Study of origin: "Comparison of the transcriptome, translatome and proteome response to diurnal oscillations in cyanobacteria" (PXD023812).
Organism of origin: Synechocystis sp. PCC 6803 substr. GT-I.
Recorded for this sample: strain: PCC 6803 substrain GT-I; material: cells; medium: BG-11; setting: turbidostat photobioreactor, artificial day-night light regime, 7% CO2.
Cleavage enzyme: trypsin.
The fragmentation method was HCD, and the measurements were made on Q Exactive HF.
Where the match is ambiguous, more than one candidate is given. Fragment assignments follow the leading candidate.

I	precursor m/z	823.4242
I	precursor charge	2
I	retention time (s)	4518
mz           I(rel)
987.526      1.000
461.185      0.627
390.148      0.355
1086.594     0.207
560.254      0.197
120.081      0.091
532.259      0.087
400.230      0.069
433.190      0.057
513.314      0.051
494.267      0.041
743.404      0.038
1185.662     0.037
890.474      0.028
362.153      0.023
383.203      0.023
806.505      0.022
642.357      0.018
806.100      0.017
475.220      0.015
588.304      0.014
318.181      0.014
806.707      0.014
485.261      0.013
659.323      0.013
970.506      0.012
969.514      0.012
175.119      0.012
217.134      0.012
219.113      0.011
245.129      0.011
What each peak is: [(120.081, "F immonium"), (175.119, "y1"), (217.134, "int. PF-CO"), (219.113, "int. FA"), (245.129, "int. PF"), (318.181, "int. FAV"), (362.153, "a3"), (383.203, "y3-NH3"), (390.148, "b3"), (400.230, "y3"), (433.190, "a4"), (461.185, "b4"), (475.220, "int. PFTE"), (485.261, "y8-H2O++"), (494.267, "y8++"), (513.314, "y4"), (532.259, "a5"), (560.254, "b5"), (588.304, "int. PFTEL"), (642.357, "y5"), (659.323, "b6"), (743.404, "y6"), (890.474, "y7"), (969.514, "y8-H2O"), (970.506, "y8-NH3"), (987.526, "y8"), (1086.594, "y9"), (1185.662, "y10")]
Assignment: (pyro)-QMFAVVPFTELPQR [very high]
Molecular formula: C77H116N18O20S
Calculated monoisotopic mass: 1644.8334 Da
Precursor error: +0.3 ppm
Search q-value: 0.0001
Protein match: Slr1150 protein (slr1150, P73279)
Location: 49-62
Taxon: Synechocystis sp.
Measured neutral mass: 1644.834 Da
Residues whose order the peaks leave open: Q1-F3, P12-Q13